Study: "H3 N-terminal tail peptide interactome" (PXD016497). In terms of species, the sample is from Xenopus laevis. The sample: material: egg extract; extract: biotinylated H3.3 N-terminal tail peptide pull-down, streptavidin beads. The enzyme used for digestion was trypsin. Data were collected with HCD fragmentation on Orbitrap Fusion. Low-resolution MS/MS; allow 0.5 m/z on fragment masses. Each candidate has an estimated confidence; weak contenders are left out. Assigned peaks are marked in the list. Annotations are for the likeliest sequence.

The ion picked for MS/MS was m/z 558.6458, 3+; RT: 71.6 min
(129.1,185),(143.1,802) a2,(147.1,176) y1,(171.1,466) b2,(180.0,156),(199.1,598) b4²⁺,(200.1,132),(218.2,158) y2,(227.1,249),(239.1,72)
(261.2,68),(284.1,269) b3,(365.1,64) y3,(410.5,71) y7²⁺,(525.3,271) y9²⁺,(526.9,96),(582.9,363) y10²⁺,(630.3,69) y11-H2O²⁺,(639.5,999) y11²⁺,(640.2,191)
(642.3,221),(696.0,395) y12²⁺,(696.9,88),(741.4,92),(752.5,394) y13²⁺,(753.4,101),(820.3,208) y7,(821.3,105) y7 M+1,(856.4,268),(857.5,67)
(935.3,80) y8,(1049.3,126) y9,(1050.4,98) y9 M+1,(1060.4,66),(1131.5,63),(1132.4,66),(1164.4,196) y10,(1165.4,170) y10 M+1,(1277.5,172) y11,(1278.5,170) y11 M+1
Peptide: AVLILDNDGERLFAK, very strong
Modified residues: none
Precursor error: +0.4 ppm
Matched intensity: 75%
Bond coverage: 10 of 14
Residues the ladder does not order: A1-V2, G9-L12